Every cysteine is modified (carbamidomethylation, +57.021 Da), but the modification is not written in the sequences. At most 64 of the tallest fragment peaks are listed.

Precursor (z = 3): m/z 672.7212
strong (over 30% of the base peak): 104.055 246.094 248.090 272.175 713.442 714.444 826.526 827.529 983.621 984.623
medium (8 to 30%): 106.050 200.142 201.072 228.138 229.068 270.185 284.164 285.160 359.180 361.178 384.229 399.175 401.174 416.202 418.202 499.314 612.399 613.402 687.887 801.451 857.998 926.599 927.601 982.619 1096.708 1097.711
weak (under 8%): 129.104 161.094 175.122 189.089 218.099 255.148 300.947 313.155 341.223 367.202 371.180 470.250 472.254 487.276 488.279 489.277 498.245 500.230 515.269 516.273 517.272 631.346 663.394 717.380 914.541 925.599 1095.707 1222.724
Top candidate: STLLNILSTLDKPTSGEVK - 90%
PTMs: none
Precursor error: +13.2 ppm
Explained intensity: 8%
Protein's organism: Carnobacterium divergens
Residues whose order the peaks leave open: S1-T2, N5-I6, S8-K12, P13-K19
Matched peaks:
129.10,y1-H2O
161.09,a2
189.09,b2
284.16,b3-H2O
472.25,y9-NH3++
631.35,y12++
687.89,y13++
717.38,y7
801.45,y15++
858.00,y16++
914.54,y17++

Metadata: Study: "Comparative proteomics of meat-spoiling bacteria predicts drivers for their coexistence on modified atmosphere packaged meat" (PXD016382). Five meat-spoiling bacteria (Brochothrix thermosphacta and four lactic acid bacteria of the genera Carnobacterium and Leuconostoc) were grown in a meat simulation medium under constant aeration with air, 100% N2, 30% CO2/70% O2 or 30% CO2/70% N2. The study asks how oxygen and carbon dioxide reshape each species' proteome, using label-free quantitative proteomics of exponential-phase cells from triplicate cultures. Experimental condition: material: bacterial cells; medium: meat simulation medium; time: exponential growth phase. The digestion used trypsin. These are HCD spectra acquired on Q Exactive HF-X.